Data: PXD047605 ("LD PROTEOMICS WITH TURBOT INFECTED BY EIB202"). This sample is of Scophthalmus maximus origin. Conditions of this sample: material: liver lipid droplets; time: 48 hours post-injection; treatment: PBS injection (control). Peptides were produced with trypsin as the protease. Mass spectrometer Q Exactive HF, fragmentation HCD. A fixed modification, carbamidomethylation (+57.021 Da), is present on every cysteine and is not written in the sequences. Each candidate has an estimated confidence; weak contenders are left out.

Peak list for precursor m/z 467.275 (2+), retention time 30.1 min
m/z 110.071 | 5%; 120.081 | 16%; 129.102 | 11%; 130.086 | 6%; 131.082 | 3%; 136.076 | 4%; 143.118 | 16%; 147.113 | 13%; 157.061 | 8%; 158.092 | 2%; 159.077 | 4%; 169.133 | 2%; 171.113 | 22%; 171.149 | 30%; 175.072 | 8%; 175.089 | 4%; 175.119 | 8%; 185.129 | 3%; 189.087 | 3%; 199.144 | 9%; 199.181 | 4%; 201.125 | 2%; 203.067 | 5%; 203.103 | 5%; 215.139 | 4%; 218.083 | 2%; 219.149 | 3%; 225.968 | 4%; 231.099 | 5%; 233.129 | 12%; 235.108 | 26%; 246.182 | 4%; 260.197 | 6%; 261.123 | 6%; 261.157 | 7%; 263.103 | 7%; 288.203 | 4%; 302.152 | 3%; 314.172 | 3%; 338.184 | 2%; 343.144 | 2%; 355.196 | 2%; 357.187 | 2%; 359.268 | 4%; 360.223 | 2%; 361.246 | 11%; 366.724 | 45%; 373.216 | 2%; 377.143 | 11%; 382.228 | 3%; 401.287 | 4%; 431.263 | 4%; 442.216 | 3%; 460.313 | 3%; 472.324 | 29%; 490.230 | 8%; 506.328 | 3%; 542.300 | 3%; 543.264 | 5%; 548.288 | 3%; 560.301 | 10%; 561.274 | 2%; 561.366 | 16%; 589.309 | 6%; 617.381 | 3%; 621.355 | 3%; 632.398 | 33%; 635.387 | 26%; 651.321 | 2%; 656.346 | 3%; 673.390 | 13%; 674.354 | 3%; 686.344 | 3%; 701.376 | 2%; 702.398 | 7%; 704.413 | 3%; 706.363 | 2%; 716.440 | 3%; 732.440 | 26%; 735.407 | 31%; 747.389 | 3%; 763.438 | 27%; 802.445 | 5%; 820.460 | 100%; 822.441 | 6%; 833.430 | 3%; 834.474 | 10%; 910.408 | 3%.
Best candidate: IGMATVTLK
Est. probability: 99%
Alternative assignments: -
Calculated monoisotopic mass: 932.5365 Da
Matched intensity: 36%
Bonds covered: 8 of 8
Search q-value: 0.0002
Neutral mass: 932.535 Da
Residues the ladder does not order: none
Explained peaks: {"y(8)": 820.460, "y(6)": 632.398, "y(7)": 763.438, "b(2)": 171.113, "a(2)": 143.118, "y(5)": 561.366, "y(1)": 147.113, "y(3)": 361.246, "y(1)-H2O": 129.102, "y(2)": 260.197, "y(1)-NH3": 130.086, "y(8)-H2O": 802.445, "b(7)-H2O": 656.346, "b(7)": 674.354, "b(3)": 302.152, "y(4)": 460.313, "y(7)++": 382.228, "y(7)-H2O++": 373.216}
Apparently also in the isolation window: DFLEAVNK (2+), giving y(2) 261.157, b(2) 263.103, y(3) 360.223, y(4) 431.263, y(5) 560.301, y(6) 673.390